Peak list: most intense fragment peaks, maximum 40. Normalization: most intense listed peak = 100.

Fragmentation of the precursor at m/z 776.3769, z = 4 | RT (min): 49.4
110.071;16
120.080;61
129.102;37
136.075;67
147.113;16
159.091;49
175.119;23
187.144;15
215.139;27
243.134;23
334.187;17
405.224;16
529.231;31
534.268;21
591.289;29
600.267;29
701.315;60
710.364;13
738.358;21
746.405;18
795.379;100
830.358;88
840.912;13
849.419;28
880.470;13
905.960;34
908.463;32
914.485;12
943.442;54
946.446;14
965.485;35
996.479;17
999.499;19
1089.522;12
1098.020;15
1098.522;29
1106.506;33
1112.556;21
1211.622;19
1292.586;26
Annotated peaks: 110.071: immonium H | 120.080: immonium F | 136.075: immonium Y | 159.091: immonium W | 175.119: y_1 | 215.139: EI-CO internal | 243.134: EI internal | 334.187: b_3 | 405.224: b_4 | 529.231: y_4 | 534.268: b_5 | 591.289: b_6 | 600.267: y_5 | 701.315: y_6 | 710.364: a_7 | 738.358: b_7 | 795.379: b_8 | 830.358: y_7 | 840.912: b_16-NH3++ | 849.419: b_16++ | 880.470: a_9 | 905.960: b_17++ | 908.463: b_9 | 943.442: y_8 | 946.446: y_15++ | 965.485: b_10 | 1098.020: y_18++ | 1098.522: y_18++ isotope | 1106.506: y_9 | 1112.556: b_11 | 1211.622: b_12 | 1292.586: y_10
Top hit: (+26)-HGIAEGFGIGFVDNKEIWYLETAC(cam)GHR, probability 75%

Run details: organism=Prevotella intermedia ATCC 25611 = DSM 20706. Sample conditions: strain: ATCC 25611; medium: brain-heart infusion and tryptic soy broth with hemin, vitamin K and cysteine; time: 24 h growth. The peptides come from proteins digested with trypsin. Run on Orbitrap Fusion Lumos.